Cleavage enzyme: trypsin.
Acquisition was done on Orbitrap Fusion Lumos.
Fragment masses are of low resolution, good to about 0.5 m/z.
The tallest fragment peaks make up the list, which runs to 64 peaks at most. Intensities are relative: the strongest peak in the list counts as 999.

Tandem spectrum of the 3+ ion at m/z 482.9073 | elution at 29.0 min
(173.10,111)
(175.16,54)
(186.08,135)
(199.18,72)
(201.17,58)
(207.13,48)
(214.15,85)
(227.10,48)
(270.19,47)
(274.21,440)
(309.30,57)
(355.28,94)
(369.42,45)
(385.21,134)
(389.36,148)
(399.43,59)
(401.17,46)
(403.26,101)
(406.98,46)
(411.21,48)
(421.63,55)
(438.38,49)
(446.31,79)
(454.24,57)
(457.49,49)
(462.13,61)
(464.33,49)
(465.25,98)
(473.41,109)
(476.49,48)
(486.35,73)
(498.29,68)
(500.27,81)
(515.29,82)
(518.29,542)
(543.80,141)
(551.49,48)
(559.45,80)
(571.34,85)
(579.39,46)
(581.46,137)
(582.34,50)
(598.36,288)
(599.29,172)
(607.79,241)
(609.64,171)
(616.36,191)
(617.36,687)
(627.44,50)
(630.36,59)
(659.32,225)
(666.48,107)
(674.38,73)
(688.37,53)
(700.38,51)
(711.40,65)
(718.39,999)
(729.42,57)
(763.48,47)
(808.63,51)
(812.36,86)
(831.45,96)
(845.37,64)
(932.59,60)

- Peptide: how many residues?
  Peptide length = 13 residues.

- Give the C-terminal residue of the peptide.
  Arginine, i.e. R.

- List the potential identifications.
  * NVDGETITVEDVR: 99%

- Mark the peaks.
  175.16 y1 | 186.08 a2 | 214.15 b2 | 274.21 y2 | 389.36 y3 | 465.25 b9++ | 498.29 b5-NH3 | 500.27 y4-H2O | 515.29 b5 | 518.29 y4 | 616.36 b6 | 617.36 y5 | 700.38 y6-H2O | 711.40 b7-H2O | 718.39 y6 | 729.42 b7 | 812.36 b8-H2O | 831.45 y7 | 932.59 y8

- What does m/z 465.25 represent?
  That's b9++ at m/z 465.25, in other words the first 9 residues (NVDGETITV), charge 2+.